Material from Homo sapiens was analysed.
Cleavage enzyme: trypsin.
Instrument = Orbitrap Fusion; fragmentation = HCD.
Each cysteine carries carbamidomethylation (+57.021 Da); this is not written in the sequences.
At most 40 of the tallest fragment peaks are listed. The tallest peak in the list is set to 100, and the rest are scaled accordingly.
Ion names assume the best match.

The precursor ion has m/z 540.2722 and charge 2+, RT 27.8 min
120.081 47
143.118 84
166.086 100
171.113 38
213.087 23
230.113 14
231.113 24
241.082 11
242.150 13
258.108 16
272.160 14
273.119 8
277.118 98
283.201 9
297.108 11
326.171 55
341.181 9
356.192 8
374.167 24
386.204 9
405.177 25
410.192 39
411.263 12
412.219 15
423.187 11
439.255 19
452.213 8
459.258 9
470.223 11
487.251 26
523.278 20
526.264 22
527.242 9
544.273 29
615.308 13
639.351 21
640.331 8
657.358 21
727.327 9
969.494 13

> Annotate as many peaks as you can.
  120.081 F immonium
  143.118 a2
  166.086 y1
  171.113 b2
  230.113 internal QE-CO
  242.150 internal IQ
  258.108 internal QE
  272.160 b3
  273.119 internal SAN
  277.118 y2-H2O
  341.181 b4-H2O
  356.192 internal NIQ
  374.167 internal TSAN
  386.204 internal SANI
  405.177 y3-H2O
  412.219 b5-H2O
  423.187 y3
  526.264 b6-H2O
  527.242 b6-NH3
  544.273 b6
  639.351 b7-H2O
  640.331 b7-NH3
  657.358 b7

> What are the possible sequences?
AVTSANIQEF
Estimated probability: 99%

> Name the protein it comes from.
Receptor tyrosine-protein kinase erbB-2 (ERBB2, P04626), residues 355 to 364.

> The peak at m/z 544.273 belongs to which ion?
m/z 544.273: b6, the first 6 residues (AVTSAN), charge 1+.